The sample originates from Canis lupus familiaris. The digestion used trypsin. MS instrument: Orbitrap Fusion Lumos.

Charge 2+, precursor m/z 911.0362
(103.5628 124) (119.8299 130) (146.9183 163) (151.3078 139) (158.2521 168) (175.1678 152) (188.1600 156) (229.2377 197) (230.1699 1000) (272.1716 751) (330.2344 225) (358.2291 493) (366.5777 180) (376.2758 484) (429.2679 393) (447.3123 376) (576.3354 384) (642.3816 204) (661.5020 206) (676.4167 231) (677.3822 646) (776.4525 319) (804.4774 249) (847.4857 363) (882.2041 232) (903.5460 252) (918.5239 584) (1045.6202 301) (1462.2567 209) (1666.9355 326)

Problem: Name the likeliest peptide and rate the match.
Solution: [+229.1629]-QAFTVAAVQQTAK[+229.1629]
Conf.: 0.99

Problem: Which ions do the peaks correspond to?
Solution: intact tag = 230.17, a1 = 330.23, b1 = 358.23, y1 = 376.28, b2 = 429.27, y2 = 447.31, b3 = 576.34, y4 = 676.42, b4 = 677.38, b5 = 776.45, y5 = 804.48, b6 = 847.49, y6 = 903.55, b7 = 918.52, y8 = 1045.62

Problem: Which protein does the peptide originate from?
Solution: TBC1 domain family member 4 (TBC1D1, A0A8P0T0R4), residues 392 to 404; number of other genes with the same peptide: 10.